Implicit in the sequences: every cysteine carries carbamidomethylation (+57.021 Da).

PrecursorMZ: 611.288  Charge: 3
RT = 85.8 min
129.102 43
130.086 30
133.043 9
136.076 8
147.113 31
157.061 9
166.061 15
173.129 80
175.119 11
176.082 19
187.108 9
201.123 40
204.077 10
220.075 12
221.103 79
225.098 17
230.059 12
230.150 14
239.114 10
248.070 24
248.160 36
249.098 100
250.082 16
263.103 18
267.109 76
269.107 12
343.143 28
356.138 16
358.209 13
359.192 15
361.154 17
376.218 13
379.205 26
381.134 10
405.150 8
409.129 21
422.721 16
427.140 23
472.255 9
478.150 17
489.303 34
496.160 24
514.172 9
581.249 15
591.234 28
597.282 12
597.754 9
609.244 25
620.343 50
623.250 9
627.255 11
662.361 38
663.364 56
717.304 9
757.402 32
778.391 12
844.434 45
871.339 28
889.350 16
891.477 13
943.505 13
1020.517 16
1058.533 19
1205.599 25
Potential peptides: {"EHCSIFDVSHMLQTK": 0.99}
Modifications: only the fixed ones; Molecular formula: C78H122N22O25S2
Matched peaks:
y1-H2O 129.102
y1-NH3 130.086
immonium C(cam) 133.043
y1 147.113
int(SI-CO) 173.129
int(VS) 187.108
int(SI) 201.123
int(CS-CO) 220.075
int(SH) 225.098
int(CS-H2O) 230.059
y2-H2O 230.150
a2 239.114
int(CS) 248.070
y2 248.160
b2-H2O 249.098
int(FD) 263.103
b2 267.109
int(HM) 269.107
int(CSI-H2O) 343.143
int(SHM) 356.138
y3-H2O 358.209
y3-NH3 359.192
int(CSI) 361.154
y3 376.218
y6++ 379.205
b3-H2O 409.129
y7++ 422.721
b3 427.140
y8++ 472.255
y4 489.303
b4-H2O 496.160
b4 514.172
b10-H2O++ 597.754
b5-H2O 609.244
y5 620.343
b5 627.255
y6 757.402
y7 844.434
b7-H2O 871.339
b7 889.350
y8 943.505
y9 1058.533
y10 1205.599

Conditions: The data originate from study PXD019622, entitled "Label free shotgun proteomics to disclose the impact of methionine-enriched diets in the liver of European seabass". Sample from Dicentrarchus labrax. Sample details: material: liver; time: 85 days of feeding. Enzyme used for proteolysis: trypsin. Instrument of acquisition: Q Exactive.